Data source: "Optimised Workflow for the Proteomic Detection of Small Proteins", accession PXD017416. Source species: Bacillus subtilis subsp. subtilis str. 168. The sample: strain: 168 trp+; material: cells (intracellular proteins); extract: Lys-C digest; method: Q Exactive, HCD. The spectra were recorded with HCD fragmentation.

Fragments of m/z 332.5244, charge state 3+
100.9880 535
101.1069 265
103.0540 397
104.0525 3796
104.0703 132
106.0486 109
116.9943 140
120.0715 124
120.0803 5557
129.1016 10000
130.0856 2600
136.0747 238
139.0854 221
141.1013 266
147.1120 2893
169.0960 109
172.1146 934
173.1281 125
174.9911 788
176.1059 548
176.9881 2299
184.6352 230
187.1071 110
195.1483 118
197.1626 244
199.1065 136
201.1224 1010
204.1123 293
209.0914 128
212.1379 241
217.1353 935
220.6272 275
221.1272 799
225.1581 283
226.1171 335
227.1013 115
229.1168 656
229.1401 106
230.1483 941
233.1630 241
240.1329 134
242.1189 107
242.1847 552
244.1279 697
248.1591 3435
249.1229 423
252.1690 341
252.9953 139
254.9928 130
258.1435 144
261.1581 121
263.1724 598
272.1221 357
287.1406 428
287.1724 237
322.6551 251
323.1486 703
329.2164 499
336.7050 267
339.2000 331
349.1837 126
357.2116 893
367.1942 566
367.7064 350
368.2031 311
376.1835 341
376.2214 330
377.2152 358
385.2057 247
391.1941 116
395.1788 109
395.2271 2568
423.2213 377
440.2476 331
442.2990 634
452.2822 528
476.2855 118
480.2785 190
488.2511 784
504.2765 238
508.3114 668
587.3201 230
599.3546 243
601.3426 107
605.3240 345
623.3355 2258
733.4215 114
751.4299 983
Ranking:
1. MLKDIFTK (99%)
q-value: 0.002
Protein match: Acetyl-coenzyme A carboxylase carboxyl transferase subunit beta (accD, C0SP93)
Location: 1-8
Precursor neutral mass: 994.551 Da
Matched peaks: immonium K 101.1069 | immonium M 104.0525 | immonium F 120.0803 | y1-H2O 129.1016 | y1-NH3 130.0856 | y1 147.1120 | internal-DI-CO 201.1224 | a2 217.1353 | internal-FT-CO 221.1272 | internal-DI 229.1168 | y2-H2O 230.1483 | internal-IF-CO 233.1630 | internal-LK 242.1847 | internal-KD 244.1279 | y2 248.1591 | internal-FT 249.1229 | internal-IF 261.1581 | internal-LKD 357.2116 | y6-NH3++ 367.7064 | internal-DIF 376.1835 | y6++ 376.2214 | y3-H2O 377.2152 | y3 395.2271 | b4 488.2511 | internal-KDIF 504.2765 | y4 508.3114 | y5-H2O 605.3240 | y5 623.3355 | y6-H2O 733.4215 | y6 751.4299